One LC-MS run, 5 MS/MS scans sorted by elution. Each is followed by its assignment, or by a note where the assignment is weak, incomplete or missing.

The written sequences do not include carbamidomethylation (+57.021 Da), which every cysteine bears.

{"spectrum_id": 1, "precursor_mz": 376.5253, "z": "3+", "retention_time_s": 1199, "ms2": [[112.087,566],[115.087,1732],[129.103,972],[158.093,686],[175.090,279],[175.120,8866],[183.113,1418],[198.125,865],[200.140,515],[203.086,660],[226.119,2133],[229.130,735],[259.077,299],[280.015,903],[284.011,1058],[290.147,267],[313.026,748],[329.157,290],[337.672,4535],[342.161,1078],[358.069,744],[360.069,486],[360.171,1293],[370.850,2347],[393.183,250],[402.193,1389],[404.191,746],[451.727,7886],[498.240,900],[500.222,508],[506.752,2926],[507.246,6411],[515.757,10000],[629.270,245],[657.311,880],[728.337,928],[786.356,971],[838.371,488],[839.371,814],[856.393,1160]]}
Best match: PQVENRNDR
Est. probability: 99%
Modified residues: none
Elemental formula: C44H74N18O17
Monoisotopic mass: 1126.5479 Da
Backbone bonds with an ion: 7 of 8
Measured neutral mass: 1126.554 Da
Identified fragments: imm R-NH3 112.087; y1-NH3 158.093; y1 175.120; a2 198.125; b2 226.119; y2 290.147; y5-NH3++ 329.157; y5++ 337.672; prec-NH3+++ 370.850; y6-H2O++ 393.183; y6++ 402.193; y3 404.191; y7++ 451.727; internal-NRND 500.222; y8-H2O++ 506.752; y8-NH3++ 507.246; y8++ 515.757; y5-NH3 657.311; y6-NH3 786.356

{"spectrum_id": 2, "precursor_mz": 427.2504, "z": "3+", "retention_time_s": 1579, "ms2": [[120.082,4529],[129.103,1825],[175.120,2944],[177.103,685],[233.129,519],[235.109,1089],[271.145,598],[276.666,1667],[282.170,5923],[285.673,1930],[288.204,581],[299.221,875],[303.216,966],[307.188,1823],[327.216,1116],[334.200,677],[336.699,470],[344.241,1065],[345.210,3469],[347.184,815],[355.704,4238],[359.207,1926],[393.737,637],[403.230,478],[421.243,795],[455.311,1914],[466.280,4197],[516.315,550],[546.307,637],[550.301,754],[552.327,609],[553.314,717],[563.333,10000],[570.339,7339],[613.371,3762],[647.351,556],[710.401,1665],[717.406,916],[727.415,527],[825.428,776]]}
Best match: RGLKDFPYKR
Est. probability: 99%
Modified residues: none
Elemental formula: C59H94N18O14
Monoisotopic mass: 1278.7197 Da
Backbone bonds with an ion: 7 of 9
Measured neutral mass: 1278.729 Da
Identified fragments: imm F 120.082; y1 175.120; b5-H2O++ 276.666; y4++ 282.170; b5++ 285.673; a3 299.221; y2 303.216; b3 327.216; y5++ 355.704; b6++ 359.207; prec-H2O+++ 421.243; b4 455.311; y3 466.280; y4-NH3 546.307; b5-H2O 552.327; b9++ 553.314; y4 563.333; b5 570.339; y5 710.401; b6 717.406; y6 825.428

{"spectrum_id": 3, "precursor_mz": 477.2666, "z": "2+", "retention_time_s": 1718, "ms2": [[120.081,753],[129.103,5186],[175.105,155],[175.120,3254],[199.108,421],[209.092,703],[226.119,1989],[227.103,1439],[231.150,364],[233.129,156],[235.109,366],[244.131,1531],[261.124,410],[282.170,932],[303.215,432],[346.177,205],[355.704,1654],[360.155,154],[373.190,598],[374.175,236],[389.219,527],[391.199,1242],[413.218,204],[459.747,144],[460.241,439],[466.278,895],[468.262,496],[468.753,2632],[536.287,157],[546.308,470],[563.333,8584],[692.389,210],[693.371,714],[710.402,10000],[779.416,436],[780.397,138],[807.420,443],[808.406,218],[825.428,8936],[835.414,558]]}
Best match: KDFPYKR
Est. probability: 99%
Modified residues: none
Elemental formula: C45H68N12O11
Monoisotopic mass: 952.5131 Da
Backbone bonds with an ion: 6 of 6
Measured neutral mass: 952.519 Da
Identified fragments: imm F 120.081; y1 175.120; b2-H2O 226.119; b2-NH3 227.103; internal-PY-CO 233.129; b2 244.131; internal-PY 261.124; y4++ 282.170; y2 303.215; y5++ 355.704; internal-DFP 360.155; b3-H2O 373.190; b3-NH3 374.175; internal-PYK 389.219; b3 391.199; y6++ 413.218; y3 466.278; prec-H2O++ 468.262; prec-NH3++ 468.753; internal-FPYK 536.287; y4-NH3 546.308; y4 563.333; y5-NH3 693.371; y5 710.402; b6 779.416; y6-H2O 807.420; y6-NH3 808.406; y6 825.428

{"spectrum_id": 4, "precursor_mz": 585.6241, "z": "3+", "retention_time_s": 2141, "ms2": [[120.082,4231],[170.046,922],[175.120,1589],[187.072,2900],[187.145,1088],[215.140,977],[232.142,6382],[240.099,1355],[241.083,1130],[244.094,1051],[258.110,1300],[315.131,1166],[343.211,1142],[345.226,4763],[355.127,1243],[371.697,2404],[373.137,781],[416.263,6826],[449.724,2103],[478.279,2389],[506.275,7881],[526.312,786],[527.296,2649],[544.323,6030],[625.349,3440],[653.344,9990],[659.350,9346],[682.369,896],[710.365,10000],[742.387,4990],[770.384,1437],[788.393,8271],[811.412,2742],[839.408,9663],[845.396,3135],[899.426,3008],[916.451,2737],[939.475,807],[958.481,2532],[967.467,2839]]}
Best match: RVSYFGEQEDQALGR
Est. probability: 99%
Modified residues: none
Elemental formula: C75H115N23O26
Monoisotopic mass: 1753.8384 Da
Backbone bonds with an ion: 12 of 14
Measured neutral mass: 1753.850 Da
Identified fragments: imm F 120.082; y1 175.120; internal-GE 187.072; y2 232.142; internal-EQ-H2O 240.099; internal-DQ 244.094; internal-EQ 258.110; internal-GEQ 315.131; b3 343.211; y3 345.226; internal-QED-H2O 355.127; internal-QED 373.137; y4 416.263; y8-H2O++ 449.724; a4 478.279; b4 506.275; y5-NH3 527.296; y5 544.323; a5 625.349; b5 653.344; y6 659.350; a6 682.369; b6 710.365; y7-H2O 770.384; y7 788.393; a7 811.412; b7 839.408; y8-NH3 899.426; y8 916.451; a8 939.475; b8 967.467

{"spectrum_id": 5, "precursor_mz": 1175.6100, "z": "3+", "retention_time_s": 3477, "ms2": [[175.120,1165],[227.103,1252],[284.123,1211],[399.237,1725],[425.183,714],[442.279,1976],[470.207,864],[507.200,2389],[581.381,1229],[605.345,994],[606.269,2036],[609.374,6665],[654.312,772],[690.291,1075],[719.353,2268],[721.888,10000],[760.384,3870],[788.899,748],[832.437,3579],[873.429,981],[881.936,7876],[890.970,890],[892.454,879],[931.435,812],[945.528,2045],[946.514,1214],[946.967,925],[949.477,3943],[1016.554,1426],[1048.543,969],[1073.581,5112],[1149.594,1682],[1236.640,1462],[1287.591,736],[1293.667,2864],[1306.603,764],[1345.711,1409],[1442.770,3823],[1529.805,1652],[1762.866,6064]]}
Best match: REIPLPGPSSLDSFGNLDVSPPVTVGGTEYPLGR as its M+1 isotope
Est. probability: 50%
Runners-up: REIPLPGPSSLDSFGN(deam)LDVSPPVTVGGTEYPLGR (40%)
Either deamidation, or the instrument picked a heavier isotope.
Measured neutral mass: 3523.808 Da (M+1 peak)
Identified fragments, assuming the first: y1 175.120; b3 399.237; y4 442.279; a5 581.381; y5 605.345; b5 609.374; y14++ 721.888; b17++ 890.970; y8 892.454; y9 949.477; b10-H2O 1016.554; y10 1048.543; y11 1149.594; y13 1345.711; y14 1442.770; y15 1529.805

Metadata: The origin of the sample is Homo sapiens. Fragmented by HCD.